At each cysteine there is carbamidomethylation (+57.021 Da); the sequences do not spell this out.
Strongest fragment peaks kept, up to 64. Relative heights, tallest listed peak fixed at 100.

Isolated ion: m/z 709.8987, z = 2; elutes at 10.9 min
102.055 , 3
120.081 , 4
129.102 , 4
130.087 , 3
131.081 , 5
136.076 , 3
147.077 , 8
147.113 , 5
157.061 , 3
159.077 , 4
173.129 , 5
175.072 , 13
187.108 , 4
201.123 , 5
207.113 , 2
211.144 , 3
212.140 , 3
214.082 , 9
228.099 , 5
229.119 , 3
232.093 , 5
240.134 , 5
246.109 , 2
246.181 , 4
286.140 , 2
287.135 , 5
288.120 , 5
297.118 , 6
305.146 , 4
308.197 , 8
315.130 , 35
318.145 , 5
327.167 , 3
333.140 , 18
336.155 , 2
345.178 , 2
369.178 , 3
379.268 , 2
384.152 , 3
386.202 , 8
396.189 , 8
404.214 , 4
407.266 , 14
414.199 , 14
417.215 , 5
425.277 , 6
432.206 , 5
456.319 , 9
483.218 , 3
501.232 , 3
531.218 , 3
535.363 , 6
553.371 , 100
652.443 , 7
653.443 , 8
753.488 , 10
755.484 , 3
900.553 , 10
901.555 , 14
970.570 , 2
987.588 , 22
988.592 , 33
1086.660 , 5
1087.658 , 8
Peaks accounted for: 147.113 -> y1 | 246.181 -> y2 | 456.319 -> y4 | 553.371 -> y5 | 652.443 -> y6 | 753.488 -> y7 | 900.553 -> y8 | 987.588 -> y9 | 1086.660 -> y10 | 175.072 -> b2 | 232.093 -> b3 | 333.140 -> b4 | 432.206 -> b5 | 129.102 -> y1-18 | 130.087 -> y1-17 | 970.570 -> y9-17 | 157.061 -> b2-18 | 214.082 -> b3-18 | 315.130 -> b4-18 | 414.199 -> b5-18 | 501.232 -> b6-18 | 147.077 -> a2 | 305.146 -> a4 | 404.214 -> a5 | 131.081 -> int. GT-28 | 159.077 -> int. GT | 173.129 -> int. TV-28 | 187.108 -> int. VS | 201.123 -> int. TV | 211.144 -> int. PL | 228.099 -> int. SGT-18 | 246.109 -> int. SGT | 308.197 -> int. PPL | 318.145 -> int. SFT-18 | 336.155 -> int. SFT | 345.178 -> int. SGTV | 407.266 -> int. VPPL | 120.081 -> immonium F
Possible identities:
#1 SSGTVSFTVPPLVK, 99%
Modifications: none | Chemical formula: C65H107N15O20 | Theoretical neutral mass: 1417.7817 Da | Intensity explained: 71% | Protein: Vitellogenin B (A0A4Y5R7W2) | Position in protein: 527-540

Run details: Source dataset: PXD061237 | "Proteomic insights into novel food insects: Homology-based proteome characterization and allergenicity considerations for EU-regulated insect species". Six edible insect species were profiled by nanoflow LC-MS/MS to build homology-based protein databases and detect allergens. The design compares species rather than treatments. Recorded for this sample: material: dried whole insect powder. Peptides were generated by digestion with trypsin. The instrument in this experiment was Q Exactive HF.